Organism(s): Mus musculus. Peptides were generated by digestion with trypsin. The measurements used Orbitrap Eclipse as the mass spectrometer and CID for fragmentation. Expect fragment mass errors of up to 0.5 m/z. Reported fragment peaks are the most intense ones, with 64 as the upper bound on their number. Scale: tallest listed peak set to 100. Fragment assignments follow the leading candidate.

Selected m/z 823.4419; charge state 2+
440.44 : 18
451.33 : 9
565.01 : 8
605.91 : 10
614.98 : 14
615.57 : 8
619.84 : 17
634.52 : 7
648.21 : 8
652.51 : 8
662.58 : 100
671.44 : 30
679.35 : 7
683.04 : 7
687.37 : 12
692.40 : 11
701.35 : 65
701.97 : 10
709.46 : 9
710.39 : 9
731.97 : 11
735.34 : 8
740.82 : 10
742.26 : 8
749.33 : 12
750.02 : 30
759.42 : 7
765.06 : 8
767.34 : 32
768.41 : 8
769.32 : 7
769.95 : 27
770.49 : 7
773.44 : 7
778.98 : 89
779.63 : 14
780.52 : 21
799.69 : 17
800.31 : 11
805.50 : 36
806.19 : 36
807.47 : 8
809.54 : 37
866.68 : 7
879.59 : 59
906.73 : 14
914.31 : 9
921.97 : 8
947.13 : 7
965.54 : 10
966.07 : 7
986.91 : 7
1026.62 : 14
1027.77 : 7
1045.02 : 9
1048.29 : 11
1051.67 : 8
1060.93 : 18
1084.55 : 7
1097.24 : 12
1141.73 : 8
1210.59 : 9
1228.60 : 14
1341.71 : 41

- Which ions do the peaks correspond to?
  767.34 = y7; 1084.55 = y10 +FAV; 709.46 = b4; 780.52 = b5 +A; 879.59 = b6 +V; 1026.62 = b7 +F; 1141.73 = b8 +D; 1228.60 = b9 +S; 1341.71 = b10 +I; 749.33 = y7-H2O; 1210.59 = b9-H2O; 768.41 = y7 13C; 1027.77 = b7 13C

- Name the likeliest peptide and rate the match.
  [TMTpro]-GSIFAVFDSIQSA, 99%

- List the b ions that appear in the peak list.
  b4, b5, b6, b7, b8, b9 and b10.

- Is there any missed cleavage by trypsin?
  No missed sites.

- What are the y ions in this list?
  y7 and y10.

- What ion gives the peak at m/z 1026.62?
  The identity of the m/z 1026.62 peak is b7: the first 7 residues (GSIFAVF), charge 1+.